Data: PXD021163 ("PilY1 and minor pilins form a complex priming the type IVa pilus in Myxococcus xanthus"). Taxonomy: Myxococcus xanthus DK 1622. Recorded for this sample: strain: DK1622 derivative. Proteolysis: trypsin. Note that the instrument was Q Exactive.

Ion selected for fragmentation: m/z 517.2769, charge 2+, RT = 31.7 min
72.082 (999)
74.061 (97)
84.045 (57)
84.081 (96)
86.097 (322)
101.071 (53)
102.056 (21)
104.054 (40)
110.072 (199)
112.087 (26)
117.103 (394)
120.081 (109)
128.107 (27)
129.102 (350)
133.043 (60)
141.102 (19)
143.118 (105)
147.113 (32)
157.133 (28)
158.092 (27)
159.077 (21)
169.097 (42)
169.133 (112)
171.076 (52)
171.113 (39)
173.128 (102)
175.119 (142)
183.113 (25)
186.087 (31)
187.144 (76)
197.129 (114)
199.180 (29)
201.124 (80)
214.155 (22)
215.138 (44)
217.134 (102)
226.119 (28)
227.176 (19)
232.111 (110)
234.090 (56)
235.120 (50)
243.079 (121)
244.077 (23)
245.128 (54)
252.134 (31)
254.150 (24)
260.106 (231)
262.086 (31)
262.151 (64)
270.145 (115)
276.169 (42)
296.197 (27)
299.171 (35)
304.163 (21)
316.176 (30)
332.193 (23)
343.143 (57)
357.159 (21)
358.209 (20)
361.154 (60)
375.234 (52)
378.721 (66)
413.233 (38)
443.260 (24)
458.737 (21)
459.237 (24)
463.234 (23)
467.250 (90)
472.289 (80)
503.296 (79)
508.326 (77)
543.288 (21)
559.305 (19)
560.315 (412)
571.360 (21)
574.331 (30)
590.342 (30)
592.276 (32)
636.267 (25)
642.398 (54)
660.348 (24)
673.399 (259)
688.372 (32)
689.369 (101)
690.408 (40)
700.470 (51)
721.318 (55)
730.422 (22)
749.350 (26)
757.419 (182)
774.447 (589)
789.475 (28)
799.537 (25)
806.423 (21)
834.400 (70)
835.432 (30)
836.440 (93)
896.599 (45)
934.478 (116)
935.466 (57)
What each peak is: 175.119 y1 +R; 262.151 y2 +S; 375.234 y3 +L; 503.296 y4 +Q; 560.315 y5 +G; 673.399 y6 +L; 774.447 y7 +T; 934.478 y8 +C[+57.0215]; 260.106 b2 +VC[+57.0215]; 361.154 b3 +T; 158.092 y1-NH3; 358.209 y3-NH3; 543.288 y5-NH3; 757.419 y7-NH3; 378.721 y7-H2O^2; 458.737 y8-H2O^2; 343.143 b3-H2O; 232.111 a2; 143.118 int. LG-CO; 171.113 int. LG; 186.087 int. GQ; 187.144 int. TL-CO; 197.129 int. TL-H2O; 215.138 int. TL; 234.090 int. C[+57.0215]T-CO; 244.077 int. C[+57.0215]T-H2O; 262.086 int. C[+57.0215]T; 299.171 int. LGQ; 72.082 imm V; 74.061 imm T; 84.045 imm Q-NH3; 86.097 imm L/I; 101.071 imm Q; 112.087 imm R-NH3; 133.043 imm C(cam); 459.237 y8-H2O^2 iso1
Leading candidate: VC[+57.0215]TLGQLSR
Confidence in the match: 99%
Other possibilities: none found
Mods: carbamidomethylation on C2 | Chemical formula: C42H76N14O14S | Monoisotopic mass: 1032.5386 Da | Bonds covered: 8 of 8 | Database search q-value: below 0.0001 | Protein match: Fused isobutyryl-CoA mutase (icmF, Q1DA41) | Observed mass: 1032.539 Da
Likely co-fragmented peptide: VTLEEMGGAK, charge 2, m/z 517.76; its peaks: 147.113 y1; 201.124 b2; 332.193 y4; 463.234 y5; 592.276 y6; 721.318 y7; 834.400 y8